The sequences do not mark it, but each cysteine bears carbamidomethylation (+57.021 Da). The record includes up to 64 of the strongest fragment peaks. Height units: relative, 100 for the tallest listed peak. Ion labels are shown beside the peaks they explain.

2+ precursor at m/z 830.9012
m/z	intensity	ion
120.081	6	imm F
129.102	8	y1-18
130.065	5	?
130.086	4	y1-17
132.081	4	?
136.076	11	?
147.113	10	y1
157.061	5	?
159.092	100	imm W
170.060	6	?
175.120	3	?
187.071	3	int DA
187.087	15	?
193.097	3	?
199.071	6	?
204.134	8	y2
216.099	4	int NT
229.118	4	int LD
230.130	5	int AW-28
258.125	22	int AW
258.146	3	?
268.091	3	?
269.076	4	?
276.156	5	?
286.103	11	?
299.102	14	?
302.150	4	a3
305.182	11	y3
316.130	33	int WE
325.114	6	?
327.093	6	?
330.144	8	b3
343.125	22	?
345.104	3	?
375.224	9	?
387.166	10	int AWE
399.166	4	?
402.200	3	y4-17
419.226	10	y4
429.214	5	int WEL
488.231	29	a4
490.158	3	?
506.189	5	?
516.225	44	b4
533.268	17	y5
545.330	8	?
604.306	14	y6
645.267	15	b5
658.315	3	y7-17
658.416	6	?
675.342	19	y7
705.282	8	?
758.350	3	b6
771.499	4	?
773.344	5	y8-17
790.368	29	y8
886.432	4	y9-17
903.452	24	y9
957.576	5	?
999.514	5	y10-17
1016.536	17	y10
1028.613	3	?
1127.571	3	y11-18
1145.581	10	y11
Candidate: [Gln->pyro-Glu]-QFAWELLDAANNTGK
Confidence in the match: 99%
Runners-up: none in contention
Explained intensity: 73%

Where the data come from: The study covers Spodoptera frugiperda and Trichoplusia ni. Sample details: strain: Sf21; material: cells; extract: tryptic peptides, high pH reversed-phase prefractionated; method: MaxQuant Andromeda peak list, HCD FTMS. The protease used was trypsin. Multiply charged fragments may be listed at their singly charged m/z, since the data were charge-deconvoluted.